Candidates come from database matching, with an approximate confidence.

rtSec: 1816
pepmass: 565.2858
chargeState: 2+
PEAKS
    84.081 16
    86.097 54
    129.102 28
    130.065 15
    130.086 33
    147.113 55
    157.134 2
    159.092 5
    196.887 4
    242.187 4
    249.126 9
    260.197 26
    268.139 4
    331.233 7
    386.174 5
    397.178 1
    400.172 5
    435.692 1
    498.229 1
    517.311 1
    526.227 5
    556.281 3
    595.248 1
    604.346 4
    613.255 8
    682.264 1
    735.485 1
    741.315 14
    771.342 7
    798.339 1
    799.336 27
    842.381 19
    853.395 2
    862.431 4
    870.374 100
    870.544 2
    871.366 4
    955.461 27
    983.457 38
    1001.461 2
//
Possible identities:
1) [Gln->pyro-Glu]-QREESWAIK (confidence 99%)
Chemical formula: C50H76N14O16
Calculated monoisotopic mass: 1128.5564 Da
Precursor error: +0.6 ppm
Share of listed intensity explained: 89%
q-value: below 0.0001
Protein: NIPSNAP domain-containing protein (SMACR_09107, A0A8S8ZKG7)
Residues: 295-303
Species: Sordaria macrospora
Precursor neutral mass: 1128.557 Da
Residues the ladder does not order: Q1-R2
Peak labels:
870.374 → b7
147.113 → y1
86.097 → L/I immonium
983.457 → b8
130.086 → y1-NH3
129.102 → y1-H2O
799.336 → b6
955.461 → a8
260.197 → y2
842.381 → a7
84.081 → K-NH3 immonium
613.255 → b5
331.233 → y3
771.342 → a6
400.172 → b6²⁺
159.092 → W immonium
526.227 → b4
862.431 → y7
268.139 → b2
242.187 → y2-H2O
604.346 → y5
556.281 → parent-H2O²⁺
397.178 → b3
435.692 → b7²⁺
595.248 → b5-H2O
498.229 → a4
517.311 → y4

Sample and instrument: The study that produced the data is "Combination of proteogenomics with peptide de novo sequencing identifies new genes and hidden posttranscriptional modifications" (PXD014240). The sample under study is from Sordaria macrospora. Sample details: strain: R19027 (wild type); genotype: wild type; genome: PRJNA391581; material: mycelium; time: 7 days; medium: BMM liquid medium; method: trypsin digestion, pH 8. Enzyme used for proteolysis: trypsin.